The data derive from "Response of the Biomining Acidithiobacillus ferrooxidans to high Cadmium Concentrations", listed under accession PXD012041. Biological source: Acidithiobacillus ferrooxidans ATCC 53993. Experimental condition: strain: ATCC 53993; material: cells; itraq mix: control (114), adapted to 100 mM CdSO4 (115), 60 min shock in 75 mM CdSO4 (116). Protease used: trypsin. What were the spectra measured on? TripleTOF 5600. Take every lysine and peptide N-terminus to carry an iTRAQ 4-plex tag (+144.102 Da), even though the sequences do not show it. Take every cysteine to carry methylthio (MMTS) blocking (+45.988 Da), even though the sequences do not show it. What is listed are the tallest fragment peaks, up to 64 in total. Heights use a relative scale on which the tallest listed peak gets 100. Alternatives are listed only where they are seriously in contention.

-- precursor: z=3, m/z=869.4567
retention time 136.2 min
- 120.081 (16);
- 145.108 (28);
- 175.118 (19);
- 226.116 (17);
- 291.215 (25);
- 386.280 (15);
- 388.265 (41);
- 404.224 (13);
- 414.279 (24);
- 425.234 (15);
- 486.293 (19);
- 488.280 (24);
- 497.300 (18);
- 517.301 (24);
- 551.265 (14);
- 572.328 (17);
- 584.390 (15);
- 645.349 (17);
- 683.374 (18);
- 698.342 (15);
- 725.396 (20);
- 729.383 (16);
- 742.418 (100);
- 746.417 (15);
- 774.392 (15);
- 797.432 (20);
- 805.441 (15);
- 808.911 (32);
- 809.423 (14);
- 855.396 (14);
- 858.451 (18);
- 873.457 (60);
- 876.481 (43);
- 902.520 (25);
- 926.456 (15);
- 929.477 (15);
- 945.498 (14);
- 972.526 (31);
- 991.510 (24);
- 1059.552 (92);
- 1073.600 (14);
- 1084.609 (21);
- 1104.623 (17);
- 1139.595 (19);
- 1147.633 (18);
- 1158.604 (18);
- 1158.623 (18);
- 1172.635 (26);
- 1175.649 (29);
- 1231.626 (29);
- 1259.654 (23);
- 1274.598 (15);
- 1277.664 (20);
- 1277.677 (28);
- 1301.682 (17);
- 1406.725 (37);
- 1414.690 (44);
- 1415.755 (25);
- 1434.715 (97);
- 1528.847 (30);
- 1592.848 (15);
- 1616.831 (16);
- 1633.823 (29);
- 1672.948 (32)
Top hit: ALTLRDETGGFEISVMPQLASAR - confident
Mods: only the fixed ones
Elemental formula: C110[13C]3H188N31[15N]O36S
Theoretical neutral mass: 2605.3656 Da
Share of listed intensity explained: 43%
Backbone bonds with an ion: 11 of 22
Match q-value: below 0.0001
Protein match: Aconitate hydratase A (DN052_06115, A0A2W1K6Y0)
Protein positions: 601-623
Protein's organism: Acidithiobacillus ferrooxidans
Precursor neutral mass: 2605.348 Da
Order not fixed by the main ion series: A1-L2, T3-G10, P17-Q18, A20-A22
Fragment matches:
120.081  Imm-F
145.108  whole tag
175.118  y1
404.224  y4
517.301  y5
725.396  y7-17
742.418  y7
808.911  b14-18^2+
809.423  b14-17^2+
858.451  b15-18^2+
873.457  y8
972.526  y9
1059.552  y10
1139.595  y21^2+
1158.623  b10
1172.635  y11
1301.682  y12
1406.725  a12
1434.715  b12
1616.831  b14-18